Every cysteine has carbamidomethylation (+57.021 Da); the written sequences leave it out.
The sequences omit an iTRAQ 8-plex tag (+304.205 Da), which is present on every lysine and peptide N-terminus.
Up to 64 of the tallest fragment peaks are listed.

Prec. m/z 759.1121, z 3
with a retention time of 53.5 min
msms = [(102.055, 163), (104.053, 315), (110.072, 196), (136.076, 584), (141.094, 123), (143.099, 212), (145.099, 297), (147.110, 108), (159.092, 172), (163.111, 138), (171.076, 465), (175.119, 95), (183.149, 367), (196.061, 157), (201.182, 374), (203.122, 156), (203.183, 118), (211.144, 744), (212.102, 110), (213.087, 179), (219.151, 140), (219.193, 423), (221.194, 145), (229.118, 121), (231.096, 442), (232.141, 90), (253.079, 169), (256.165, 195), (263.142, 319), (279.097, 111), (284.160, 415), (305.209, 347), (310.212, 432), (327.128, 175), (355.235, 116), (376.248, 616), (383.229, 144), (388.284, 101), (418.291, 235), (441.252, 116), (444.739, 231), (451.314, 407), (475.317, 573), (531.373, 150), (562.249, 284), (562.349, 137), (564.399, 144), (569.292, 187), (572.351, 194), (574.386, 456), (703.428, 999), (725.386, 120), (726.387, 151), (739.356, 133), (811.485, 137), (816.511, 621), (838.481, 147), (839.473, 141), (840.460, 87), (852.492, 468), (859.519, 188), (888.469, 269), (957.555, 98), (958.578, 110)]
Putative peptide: AVVELPNDEKPLVML 99%
Mods: only the fixed ones; Formula: C89[13C]14H175N23[15N]2O29S; Monoisotopic mass: 2274.3119 Da; Precursor error: +1.1 ppm; Matched intensity: 36%; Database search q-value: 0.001; Neutral mass: 2274.314 Da; Order not fixed by the main ion series: P6-K10, P11-L12, M14-L15
Ion assignments:
* 263.142 = y2
* 572.351 = y5
* 376.248 = b1
* 475.317 = b2
* 574.386 = b3
* 703.428 = b4
* 816.511 = b5
* 852.492 = b10++
* 957.555 = b12++
* 310.212 = internal-PLV
* 327.128 = internal-PND
* 441.252 = internal-PLVM
* 888.469 = internal-PNDEK
* 102.055 = imm E
* 104.053 = imm M

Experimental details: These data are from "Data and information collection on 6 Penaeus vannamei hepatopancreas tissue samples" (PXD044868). The sample originates from Penaeus vannamei. Proteins were digested with trypsin. These spectra were measured on Q Exactive HF.